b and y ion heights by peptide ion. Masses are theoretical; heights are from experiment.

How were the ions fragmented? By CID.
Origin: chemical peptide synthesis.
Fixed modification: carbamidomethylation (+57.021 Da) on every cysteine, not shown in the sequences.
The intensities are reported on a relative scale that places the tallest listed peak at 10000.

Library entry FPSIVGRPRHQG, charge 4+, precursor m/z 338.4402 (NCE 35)
166.424 = 12 y_4(3+)
171.082 = 7 y_3(2+)
198.775 = 8 y_5(3+)
204.098 = 40 y_2
245.128 = 162 b_2
249.133 = 7 y_4(2+)
269.816 = 21 y_7(3+)
297.659 = 141 y_5(2+)
302.839 = 162 y_8(3+)
332.160 = 55 b_3
341.157 = 3 y_3
369.544 = 911 y_10(3+)
375.710 = 12 y_6(2+)
379.221 = 3 b_7(2+)
383.221 = 478 b_10(3+)
401.895 = 10000 y_11(3+)
404.220 = 519 y_7(2+)
425.907 = 85 b_11(3+)
445.245 = 254 b_4
453.754 = 1345 y_8(2+)
505.798 = 12 b_9(2+)
510.297 = 518 y_9(2+)
544.313 = 5 b_5
553.812 = 629 y_10(2+)
574.328 = 5 b_10(2+)
594.311 = 25 y_5
601.334 = 3 b_6
602.339 = 4 y_11(2+)
750.412 = 1 y_6

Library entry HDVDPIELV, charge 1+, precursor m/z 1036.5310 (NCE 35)
352.162 = 127 b_3
360.213 = 36 y_3
467.188 = 3555 b_4
473.297 = 37 y_4
564.241 = 238 b_5
570.350 = 2346 y_5
677.325 = 1469 b_6
685.377 = 557 y_6
784.445 = 117 y_7
806.368 = 4915 b_7
899.472 = 98 y_8
919.452 = 10000 b_8

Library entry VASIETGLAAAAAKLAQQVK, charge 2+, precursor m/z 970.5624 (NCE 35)
371.229 = 75 b_4
374.240 = 646 y_3
500.271 = 215 b_5
502.298 = 895 y_4
514.317 = 486 y_10(2+)
549.835 = 297 y_11(2+)
573.336 = 2496 y_5
585.354 = 458 y_12(2+)
601.319 = 748 b_6
627.856 = 331 b_14(2+)
658.341 = 530 b_7
670.406 = 765 y_14(2+)
684.398 = 958 b_15(2+)
686.420 = 3784 y_6
719.917 = 315 b_16(2+)
720.930 = 2966 y_15(2+)
771.425 = 1237 b_8
783.946 = 1470 b_17(2+)
785.452 = 1234 y_16(2+)
814.515 = 4492 y_7
841.994 = 2480 y_17(2+)
842.462 = 2480 b_9
847.975 = 1130 b_18(2+)
885.510 = 10000 y_18(2+)
885.552 = 10000 y_8
897.510 = 1677 b_19(2+)
913.499 = 1754 b_10
956.589 = 5933 y_9
984.536 = 687 b_11
1027.626 = 7310 y_10
1055.573 = 1021 b_12
1098.663 = 9458 y_11
1126.610 = 1082 b_13
1169.700 = 8579 y_12
1254.705 = 712 b_14
1282.784 = 1722 y_13
1339.806 = 4871 y_14
1367.789 = 2042 b_15
1438.826 = 1897 b_16
1440.853 = 3000 y_15
1566.885 = 1372 b_17
1569.896 = 1943 y_16
1682.980 = 65 y_17
1694.944 = 679 b_18
1770.012 = 28 y_18
1794.012 = 411 b_19

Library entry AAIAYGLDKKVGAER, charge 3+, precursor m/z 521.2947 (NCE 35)
175.119 = 214 y_1
256.166 = 1315 b_3
266.148 = 272 y_5(2+)
304.162 = 43 y_2
327.203 = 796 b_4
330.195 = 557 y_6(2+)
375.199 = 182 y_3
394.243 = 7784 y_7(2+)
432.220 = 2034 y_4
451.756 = 457 y_8(2+)
452.250 = 457 b_9(2+)
490.266 = 501 b_5
508.298 = 386 y_9(2+)
531.289 = 1884 y_5
536.809 = 2979 y_10(2+)
547.287 = 185 b_6
565.832 = 1245 b_11(2+)
594.343 = 91 b_12(2+)
618.341 = 7210 y_11(2+)
629.861 = 36 b_13(2+)
653.859 = 10000 y_12(2+)
659.383 = 728 y_6
660.372 = 435 b_7
694.383 = 318 b_14(2+)
710.401 = 6244 y_13(2+)
745.920 = 966 y_14(2+)
775.398 = 1781 b_8
787.478 = 305 y_7
902.505 = 86 y_8
903.493 = 352 b_9
1015.589 = 12 y_9
1031.588 = 222 b_10
1072.611 = 16 y_10

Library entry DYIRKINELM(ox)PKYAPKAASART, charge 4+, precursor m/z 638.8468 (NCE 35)
217.622 = 26 y_4(2+)
226.131 = 1080 b_5(3+)
235.473 = 64 y_7(3+)
253.140 = 87 y_5(2+)
276.167 = 59 y_2
279.098 = 641 b_2
288.659 = 63 y_6(2+)
291.503 = 35 y_9(3+)
338.692 = 12 b_5(2+)
347.204 = 351 y_3
352.706 = 321 y_7(2+)
382.549 = 42 b_9(3+)
388.556 = 67 y_11(3+)
392.182 = 284 b_3
395.235 = 337 b_6(2+)
420.907 = 407 y_12(3+)
431.560 = 45 b_10(3+)
434.236 = 2416 y_4
436.751 = 496 y_9(2+)
452.256 = 321 b_7(2+)
505.273 = 4778 y_5
506.610 = 1346 b_12(3+)
516.777 = 443 b_8(2+)
518.283 = 1033 y_10(2+)
548.283 = 589 b_4
550.628 = 443 y_15(3+)
573.319 = 1046 b_9(2+)
576.310 = 10000 y_6
582.330 = 1056 y_11(2+)
584.643 = 99 b_14(3+)
588.642 = 717 y_16(3+)
616.994 = 371 b_15(3+)
626.336 = 389 y_17(3+)
630.857 = 2844 y_12(2+)
646.837 = 841 b_10(2+)
669.035 = 264 y_18(3+)
676.378 = 677 b_5
695.363 = 393 b_11(2+)
704.374 = 3787 y_13(2+)
704.405 = 3787 y_7
707.050 = 687 b_18(3+)
721.069 = 700 y_19(3+)
736.061 = 509 b_19(3+)
758.763 = 436 y_20(3+)
759.411 = 1495 b_12(2+)
759.740 = 1495 b_20(3+)
760.916 = 834 y_14(2+)
789.462 = 641 b_6
801.458 = 2416 y_8
813.118 = 194 y_21(3+)
825.438 = 564 y_15(2+)
840.943 = 439 b_13(2+)
872.495 = 769 y_9
876.461 = 3970 b_14(2+)
882.459 = 561 y_16(2+)
903.505 = 425 b_7
924.987 = 133 b_15(2+)
989.035 = 1068 b_16(2+)
1024.553 = 61 b_17(2+)
1032.547 = 1356 b_8
1035.558 = 868 y_10
1103.588 = 5 b_19(2+)
1137.641 = 13 y_20(2+)
1145.631 = 424 b_9
1163.653 = 96 y_11
1260.706 = 90 y_12
1292.667 = 336 b_10
1407.741 = 4 y_13
1517.814 = 4 b_12
1680.878 = 5 b_13
1751.915 = 13 b_14

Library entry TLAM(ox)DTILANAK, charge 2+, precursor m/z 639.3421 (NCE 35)
215.139 = 1428 b_2
218.150 = 513 y_2
286.176 = 901 b_3
315.203 = 520 y_6(2+)
332.193 = 2198 y_3
403.230 = 2957 y_4
423.240 = 209 y_8(2+)
433.212 = 1209 b_4
496.758 = 547 y_9(2+)
516.314 = 4871 y_5
532.276 = 10000 y_10(2+)
548.238 = 1598 b_5
588.818 = 1140 y_11(2+)
629.398 = 4041 y_6
649.286 = 424 b_6
730.446 = 1918 y_7
762.370 = 1492 b_7
845.473 = 4426 y_8
875.454 = 1442 b_8
946.491 = 1661 b_9
992.508 = 3547 y_9
1060.534 = 656 b_10
1063.545 = 8203 y_10
1131.571 = 717 b_11
1176.629 = 42 y_11